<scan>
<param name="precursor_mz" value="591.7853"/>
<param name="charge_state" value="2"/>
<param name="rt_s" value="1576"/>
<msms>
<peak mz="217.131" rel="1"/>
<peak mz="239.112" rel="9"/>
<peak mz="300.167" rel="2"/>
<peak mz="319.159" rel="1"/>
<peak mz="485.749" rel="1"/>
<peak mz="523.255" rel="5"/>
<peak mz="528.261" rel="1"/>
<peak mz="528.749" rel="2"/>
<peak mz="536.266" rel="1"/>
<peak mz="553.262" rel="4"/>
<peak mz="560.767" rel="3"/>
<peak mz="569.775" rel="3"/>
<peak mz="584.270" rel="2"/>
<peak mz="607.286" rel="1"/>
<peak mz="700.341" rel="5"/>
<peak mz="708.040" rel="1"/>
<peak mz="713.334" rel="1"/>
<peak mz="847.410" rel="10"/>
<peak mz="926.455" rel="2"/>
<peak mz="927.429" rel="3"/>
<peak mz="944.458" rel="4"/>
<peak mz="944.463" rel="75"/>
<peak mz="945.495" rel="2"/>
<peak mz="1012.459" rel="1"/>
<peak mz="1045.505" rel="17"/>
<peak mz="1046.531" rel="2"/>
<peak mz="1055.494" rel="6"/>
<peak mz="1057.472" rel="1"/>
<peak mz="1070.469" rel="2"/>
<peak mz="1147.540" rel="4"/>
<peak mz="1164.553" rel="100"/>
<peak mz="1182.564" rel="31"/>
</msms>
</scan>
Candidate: HTPFFTNYR, probability 0.99
Modifications: none
Theoretical neutral mass: 1181.5618 Da
Precursor mass error: -4.9 ppm
Share of listed intensity explained: 54%
Protein: Elongation factor Tu (tufA, Q99QM0)
Taxon: Caulobacter vibrioides
Measured neutral mass: 1181.556 Da
Residues whose order the peaks leave open: T6-R9
Labelled peaks: b2 = 239.112 | y8²⁺ = 523.255 | y4 = 553.262 | PFFTN internal = 607.286 | y5 = 700.341 | b6-H2O = 713.334 | y6 = 847.410 | y7-H2O = 926.455 | y7-NH3 = 927.429 | y7 = 944.463 | y8 = 1045.505 | prec = 1182.564

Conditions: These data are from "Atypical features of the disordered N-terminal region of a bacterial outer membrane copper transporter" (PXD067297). The origin of the sample is Caulobacter vibrioides NA1000. Recorded for this sample: strain: NA1000; medium: PYE. Digestion enzyme: trypsin. Source instrument: timsTOF Pro.